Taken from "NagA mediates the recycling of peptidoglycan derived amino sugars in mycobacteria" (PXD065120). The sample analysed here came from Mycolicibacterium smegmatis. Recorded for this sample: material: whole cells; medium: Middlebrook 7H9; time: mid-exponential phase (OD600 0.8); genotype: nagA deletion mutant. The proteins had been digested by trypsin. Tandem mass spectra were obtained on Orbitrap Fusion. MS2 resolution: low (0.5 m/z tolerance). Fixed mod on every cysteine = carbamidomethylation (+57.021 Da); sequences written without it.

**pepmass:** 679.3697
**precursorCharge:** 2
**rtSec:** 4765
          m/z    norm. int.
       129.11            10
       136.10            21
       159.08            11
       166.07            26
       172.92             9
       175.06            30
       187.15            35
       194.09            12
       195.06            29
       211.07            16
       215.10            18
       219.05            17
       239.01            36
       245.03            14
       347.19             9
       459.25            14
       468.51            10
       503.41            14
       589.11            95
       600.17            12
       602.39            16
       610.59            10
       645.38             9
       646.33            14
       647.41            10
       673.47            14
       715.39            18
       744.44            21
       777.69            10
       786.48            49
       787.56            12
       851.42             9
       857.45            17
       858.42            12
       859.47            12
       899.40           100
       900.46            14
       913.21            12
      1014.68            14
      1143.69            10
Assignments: 175.06 (y1); 347.19 (y3); 503.41 (y5); 602.39 (y6); 715.39 (y7); 786.48 (y8); 899.40 (y9); 1014.68 (y10); 1143.69 (y11); 215.10 (b2); 459.25 (b4); 187.15 (a2); 787.56 (y8 isotope); 900.46 (y9 isotope)
Suggested sequence: DVEDIAIVGVATR [confident]
Chemical formula: C58H100N16O21 | Calculated monoisotopic mass: 1356.7249 Da | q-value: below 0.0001 | Precursor neutral mass: 1356.725 Da